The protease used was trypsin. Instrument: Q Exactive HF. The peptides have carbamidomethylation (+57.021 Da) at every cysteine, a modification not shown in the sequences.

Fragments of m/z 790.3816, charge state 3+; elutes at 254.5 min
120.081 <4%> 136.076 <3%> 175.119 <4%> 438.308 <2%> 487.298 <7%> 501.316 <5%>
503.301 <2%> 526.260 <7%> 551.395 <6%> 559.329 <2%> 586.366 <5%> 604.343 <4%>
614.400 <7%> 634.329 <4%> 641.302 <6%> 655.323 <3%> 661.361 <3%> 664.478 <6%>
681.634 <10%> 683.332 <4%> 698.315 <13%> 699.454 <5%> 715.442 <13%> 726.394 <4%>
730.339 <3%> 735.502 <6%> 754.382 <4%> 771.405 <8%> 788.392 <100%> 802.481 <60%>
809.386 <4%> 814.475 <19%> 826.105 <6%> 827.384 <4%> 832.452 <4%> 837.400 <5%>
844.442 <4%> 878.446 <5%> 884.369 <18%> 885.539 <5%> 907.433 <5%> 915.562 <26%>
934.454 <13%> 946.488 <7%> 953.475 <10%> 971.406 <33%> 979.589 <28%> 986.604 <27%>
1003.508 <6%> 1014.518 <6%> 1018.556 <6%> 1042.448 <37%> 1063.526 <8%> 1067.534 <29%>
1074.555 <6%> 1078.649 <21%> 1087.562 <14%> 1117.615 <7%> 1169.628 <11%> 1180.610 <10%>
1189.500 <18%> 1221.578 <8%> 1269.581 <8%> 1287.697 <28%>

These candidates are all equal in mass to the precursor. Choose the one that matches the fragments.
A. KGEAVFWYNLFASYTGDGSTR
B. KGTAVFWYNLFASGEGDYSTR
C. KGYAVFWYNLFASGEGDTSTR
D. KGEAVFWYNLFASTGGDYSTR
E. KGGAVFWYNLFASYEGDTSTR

Final answer: B, KGTAVFWYNLFASGEGDYSTR. The matched b and y ions number 1 for A, 11 for B, 1 for C, 3 for D and 1 for E.

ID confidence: 0.99
Matched peaks: 175.119 y1+ +R, 526.260 y4+ +YST, 698.315 y6+ +GD, 884.369 y8+ +GE, 971.406 y9+ +S, 1042.448 y10+ +A, 1189.500 y11+ +F, 604.343 b6+, 953.475 b8+ +WY, 1067.534 b9+ +N, 1180.610 b10+ +L, 120.081 Imm-F, 136.076 Imm-Y
Probably co-isolated: KPLVIIAEDVDGEALSTLVLNR (3+), giving 438.308 b4+, 501.316 y4+, 614.400 y5+, 664.478 b6+, 715.442 y6+, 802.481 y7+, 915.562 y8+, 1078.649 b10+